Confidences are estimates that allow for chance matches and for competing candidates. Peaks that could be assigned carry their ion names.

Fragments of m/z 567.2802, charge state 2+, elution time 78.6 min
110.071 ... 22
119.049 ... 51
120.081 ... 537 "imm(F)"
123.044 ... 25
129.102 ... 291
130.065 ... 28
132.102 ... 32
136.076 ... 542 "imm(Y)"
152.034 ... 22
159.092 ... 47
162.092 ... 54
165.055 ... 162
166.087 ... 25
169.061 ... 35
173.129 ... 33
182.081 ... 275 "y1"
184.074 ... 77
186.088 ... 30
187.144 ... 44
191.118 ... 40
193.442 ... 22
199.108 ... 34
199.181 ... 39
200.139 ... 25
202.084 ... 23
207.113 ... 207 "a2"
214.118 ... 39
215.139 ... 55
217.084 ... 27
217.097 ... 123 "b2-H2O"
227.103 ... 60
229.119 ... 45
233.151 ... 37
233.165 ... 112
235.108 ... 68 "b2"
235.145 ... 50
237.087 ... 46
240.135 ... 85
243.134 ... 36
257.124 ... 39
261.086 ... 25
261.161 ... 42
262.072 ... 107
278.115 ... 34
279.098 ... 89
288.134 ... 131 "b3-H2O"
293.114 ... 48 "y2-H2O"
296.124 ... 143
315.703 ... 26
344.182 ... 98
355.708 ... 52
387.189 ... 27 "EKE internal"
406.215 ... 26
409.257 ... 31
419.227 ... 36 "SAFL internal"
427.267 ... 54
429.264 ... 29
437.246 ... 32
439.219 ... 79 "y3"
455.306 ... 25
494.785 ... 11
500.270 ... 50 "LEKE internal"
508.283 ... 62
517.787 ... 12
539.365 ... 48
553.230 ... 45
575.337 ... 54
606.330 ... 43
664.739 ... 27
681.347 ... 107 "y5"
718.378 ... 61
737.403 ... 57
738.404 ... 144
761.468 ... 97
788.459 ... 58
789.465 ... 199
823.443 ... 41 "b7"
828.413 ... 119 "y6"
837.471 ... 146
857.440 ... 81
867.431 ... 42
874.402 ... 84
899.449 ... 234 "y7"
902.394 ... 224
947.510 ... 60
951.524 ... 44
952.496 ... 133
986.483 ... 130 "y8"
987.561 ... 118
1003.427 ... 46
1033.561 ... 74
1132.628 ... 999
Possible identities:
1. FSAFLEKEY (99%)
PTMs: none | Calculated monoisotopic mass: 1132.5441 Da | Mass error: +1.6 ppm | Share of listed intensity explained: 33% | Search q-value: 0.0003 | Order not fixed by the main ion series: L5-E6

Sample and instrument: Taxon: Homo sapiens. Conditions of this sample: material: primary tumor tissue (colon); clinical group: colorectal adenocarcinoma; extract: HLA class I peptides (W6/32 immunoprecipitation). No enzymatic digestion preceded the measurement of these peptides. Measured on Orbitrap Ascend.